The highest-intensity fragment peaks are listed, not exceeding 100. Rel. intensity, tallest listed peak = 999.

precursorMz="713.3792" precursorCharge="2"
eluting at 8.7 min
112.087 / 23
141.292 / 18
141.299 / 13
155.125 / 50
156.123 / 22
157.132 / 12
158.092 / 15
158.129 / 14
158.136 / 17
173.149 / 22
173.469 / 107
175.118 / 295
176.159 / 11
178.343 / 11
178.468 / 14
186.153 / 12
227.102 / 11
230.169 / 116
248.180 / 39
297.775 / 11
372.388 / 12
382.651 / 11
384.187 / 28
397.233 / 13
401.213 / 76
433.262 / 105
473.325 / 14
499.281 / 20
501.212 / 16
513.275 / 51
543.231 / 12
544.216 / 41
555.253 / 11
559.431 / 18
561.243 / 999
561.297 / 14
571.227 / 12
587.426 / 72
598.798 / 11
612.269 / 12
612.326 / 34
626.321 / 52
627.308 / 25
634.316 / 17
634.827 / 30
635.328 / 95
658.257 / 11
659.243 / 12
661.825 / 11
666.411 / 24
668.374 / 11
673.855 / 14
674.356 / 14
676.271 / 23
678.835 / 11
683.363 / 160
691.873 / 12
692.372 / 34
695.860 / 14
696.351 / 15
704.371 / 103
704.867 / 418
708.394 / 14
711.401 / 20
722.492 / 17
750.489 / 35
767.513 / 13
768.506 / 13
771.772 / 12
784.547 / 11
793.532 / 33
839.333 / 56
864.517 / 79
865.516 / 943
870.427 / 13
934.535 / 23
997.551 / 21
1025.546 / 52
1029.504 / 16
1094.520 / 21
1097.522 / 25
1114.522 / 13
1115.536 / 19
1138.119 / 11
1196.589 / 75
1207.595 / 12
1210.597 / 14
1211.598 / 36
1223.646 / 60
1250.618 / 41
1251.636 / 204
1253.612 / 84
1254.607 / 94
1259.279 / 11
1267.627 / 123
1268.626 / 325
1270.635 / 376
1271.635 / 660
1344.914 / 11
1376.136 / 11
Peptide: (tmt)-K(tmt)YDC(cam)PER, 0.98
Molecular formula: C56[13C]8H102N14[15N]2O18S
Precursor error: -3.5 ppm
Share of listed intensity explained: 53%
From protein: Branchpoint-bridging protein (CTHT_0068240, G0SH06)
Protein positions: 316-322
Organism: Chaetomium thermophilum
Precursor neutral mass: 1424.744 Da
Fragment matches: y1 = 175.118; y3 = 401.213; y4 = 561.243; y5 = 676.271; y6 = 839.333; b1 = 587.426; b2 = 750.489; b3 = 865.516; b4 = 1025.546; b4++ = 513.275; b6 = 1251.636; b6++ = 626.321; y1-NH3 = 158.092; y3-NH3 = 384.187; y4-H2O = 543.231; y4-NH3 = 544.216; y5-H2O = 658.257; y5-NH3 = 659.243; a1 = 559.431; a2 = 722.492; a4 = 997.551; a6 = 1223.646; precursor-H2O++ = 704.371; precursor-NH3++ = 704.867; int PE = 227.102; imm(R-NH3) = 112.087; tag ion = 230.169

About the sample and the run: The material is from Thermochaetoides thermophila. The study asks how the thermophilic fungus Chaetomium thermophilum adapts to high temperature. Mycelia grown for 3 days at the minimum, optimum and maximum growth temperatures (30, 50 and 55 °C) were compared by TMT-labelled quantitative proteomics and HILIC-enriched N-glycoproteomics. Recorded for this sample: strain: CGMCC 3.17990; material: mycelium; medium: CCM medium; time: 3 days growth; temperature: 30, 50 and 55 °C mixed in one TMT set; fraction: 16. The digest was prepared with trypsin. Mass spectrometer Q Exactive Plus, fragmentation HCD.